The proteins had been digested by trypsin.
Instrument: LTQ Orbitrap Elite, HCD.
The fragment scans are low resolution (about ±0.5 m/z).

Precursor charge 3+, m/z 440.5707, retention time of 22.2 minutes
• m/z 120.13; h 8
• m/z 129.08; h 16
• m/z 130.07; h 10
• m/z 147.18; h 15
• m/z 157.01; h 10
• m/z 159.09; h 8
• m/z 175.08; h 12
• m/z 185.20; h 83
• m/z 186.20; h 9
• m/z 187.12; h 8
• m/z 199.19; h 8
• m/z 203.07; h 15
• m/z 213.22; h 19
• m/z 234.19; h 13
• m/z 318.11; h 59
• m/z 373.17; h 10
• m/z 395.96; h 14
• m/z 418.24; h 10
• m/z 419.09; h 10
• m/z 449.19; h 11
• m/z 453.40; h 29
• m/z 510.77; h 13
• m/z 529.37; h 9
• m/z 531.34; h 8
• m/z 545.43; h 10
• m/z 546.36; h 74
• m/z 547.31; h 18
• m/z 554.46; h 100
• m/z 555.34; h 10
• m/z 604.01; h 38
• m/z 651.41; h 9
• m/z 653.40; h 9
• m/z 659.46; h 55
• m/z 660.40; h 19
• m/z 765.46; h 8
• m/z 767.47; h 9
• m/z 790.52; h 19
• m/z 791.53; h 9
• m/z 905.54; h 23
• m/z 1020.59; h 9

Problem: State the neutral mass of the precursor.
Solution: 1318.690 Da = 3 × (m/z − 1.00728).

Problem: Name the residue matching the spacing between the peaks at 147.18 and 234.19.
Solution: The step is 87.01; serine (S) has residue mass 87.03 and matches it.

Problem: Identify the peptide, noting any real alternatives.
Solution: IVSDDMIGRVSK
Confidence: 99%

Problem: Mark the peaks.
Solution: 129.08: y1-H2O; 147.18: y1; 185.20: a2; 213.22: b2; 234.19: y2; 395.96: y7^2; 453.40: y8^2; 510.77: y9^2; 529.37: y5-NH3; 545.43: y10-H2O^2; 546.36: y5; 547.31: y5+i; 554.46: y10^2; 604.01: y11^2; 659.46: y6; 660.40: y6+i; 790.52: y7; 791.53: y7+i; 905.54: y8; 1020.59: y9

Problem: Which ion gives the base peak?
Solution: Assignment for m/z 554.46: y10^2, i.e. the last 10 residues (SDDMIGRVSK), charge 2+.